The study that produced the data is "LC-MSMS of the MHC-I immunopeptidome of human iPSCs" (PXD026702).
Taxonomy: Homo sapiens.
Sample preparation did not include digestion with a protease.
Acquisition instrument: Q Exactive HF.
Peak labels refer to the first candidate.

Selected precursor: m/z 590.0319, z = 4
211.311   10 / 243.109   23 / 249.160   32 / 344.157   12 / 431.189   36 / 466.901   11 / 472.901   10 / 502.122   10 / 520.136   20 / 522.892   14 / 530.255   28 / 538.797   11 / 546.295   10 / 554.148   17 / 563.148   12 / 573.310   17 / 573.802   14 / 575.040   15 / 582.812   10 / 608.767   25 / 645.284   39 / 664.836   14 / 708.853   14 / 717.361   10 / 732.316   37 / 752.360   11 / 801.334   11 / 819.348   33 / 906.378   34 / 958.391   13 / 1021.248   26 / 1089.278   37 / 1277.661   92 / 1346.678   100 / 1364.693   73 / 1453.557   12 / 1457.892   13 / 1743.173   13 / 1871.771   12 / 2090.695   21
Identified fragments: y2 (243.109); a2 (249.160); y3 (344.157); y4 (431.189); y5 (530.255); b9^2 (538.797); b10-H2O^2 (573.310); b10-NH3^2 (573.802); y6 (645.284); b13-H2O^2 (717.361); y7 (732.316); y8-H2O (801.334); y8 (819.348); y9 (906.378); b11 (1277.661); b12-H2O (1346.678); b12 (1364.693)
Ranked matches:
#1 YIKRAQTTNSNSSSSSDVSTHS - 99%
Modified residues: none | Calculated mass: 2356.0891 Da | Error: +4.0 ppm | Matched intensity: 63% | Bond coverage: 11 of 21 | Observed mass: 2356.098 Da | Residues the ladder does not order: Y1-N9, S10-N11, H21-S22